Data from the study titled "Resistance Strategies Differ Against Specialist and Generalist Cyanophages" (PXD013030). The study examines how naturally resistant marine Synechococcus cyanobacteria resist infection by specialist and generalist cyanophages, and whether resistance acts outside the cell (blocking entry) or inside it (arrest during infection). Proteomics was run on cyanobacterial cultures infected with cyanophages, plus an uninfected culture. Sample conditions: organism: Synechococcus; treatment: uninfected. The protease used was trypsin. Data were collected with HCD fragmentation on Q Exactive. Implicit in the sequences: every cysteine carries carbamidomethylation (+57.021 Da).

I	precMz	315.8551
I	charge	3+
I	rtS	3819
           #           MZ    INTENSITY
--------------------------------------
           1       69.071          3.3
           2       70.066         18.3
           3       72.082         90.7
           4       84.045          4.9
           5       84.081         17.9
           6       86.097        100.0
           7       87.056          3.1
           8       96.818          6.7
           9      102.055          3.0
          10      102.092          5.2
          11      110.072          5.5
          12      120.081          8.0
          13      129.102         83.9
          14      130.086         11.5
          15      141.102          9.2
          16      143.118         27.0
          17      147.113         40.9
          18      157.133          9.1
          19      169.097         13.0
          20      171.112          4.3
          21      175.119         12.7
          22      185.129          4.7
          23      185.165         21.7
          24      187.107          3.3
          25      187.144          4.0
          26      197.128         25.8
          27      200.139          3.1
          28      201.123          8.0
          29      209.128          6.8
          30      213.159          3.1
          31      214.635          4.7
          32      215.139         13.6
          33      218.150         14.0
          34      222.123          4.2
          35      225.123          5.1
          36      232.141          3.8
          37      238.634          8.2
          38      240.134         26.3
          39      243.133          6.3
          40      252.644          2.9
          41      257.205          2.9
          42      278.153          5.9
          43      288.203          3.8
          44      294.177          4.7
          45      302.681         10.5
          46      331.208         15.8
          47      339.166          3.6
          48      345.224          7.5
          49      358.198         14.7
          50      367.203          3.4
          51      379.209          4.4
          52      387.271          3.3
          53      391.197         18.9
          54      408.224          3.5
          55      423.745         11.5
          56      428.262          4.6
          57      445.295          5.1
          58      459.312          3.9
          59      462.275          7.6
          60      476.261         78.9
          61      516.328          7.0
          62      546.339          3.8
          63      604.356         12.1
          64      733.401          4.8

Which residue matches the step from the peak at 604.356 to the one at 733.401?
Taking the difference yields 129.045, in agreement with glutamate (E), residue mass 129.043.

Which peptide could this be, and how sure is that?
1. VIEKPFGR 99%

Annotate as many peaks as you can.
* 70.066 = immonium P
* 72.082 = immonium V
* 84.045 = immonium E-H2O
* 84.081 = immonium K-NH3
* 86.097 = immonium L/I
* 102.055 = immonium E
* 120.081 = immonium F
* 175.119 = y1
* 185.165 = a2
* 213.159 = b2
* 215.139 = internal IE-CO
* 225.123 = internal IE-H2O
* 232.141 = y2
* 238.634 = y4^2
* 243.133 = internal IE
* 302.681 = y5^2
* 358.198 = y6-H2O^2
* 367.203 = y6^2
* 379.209 = y3
* 423.745 = y7^2
* 476.261 = y4
* 604.356 = y5
* 733.401 = y6

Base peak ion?
The peak at m/z 86.097 belongs to immonium L/I, i.e. the immonium ion of leucine or isoleucine.

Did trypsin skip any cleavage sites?
Zero.

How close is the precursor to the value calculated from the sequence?
theoretical_mz=315.8554; error=-0.9 ppm.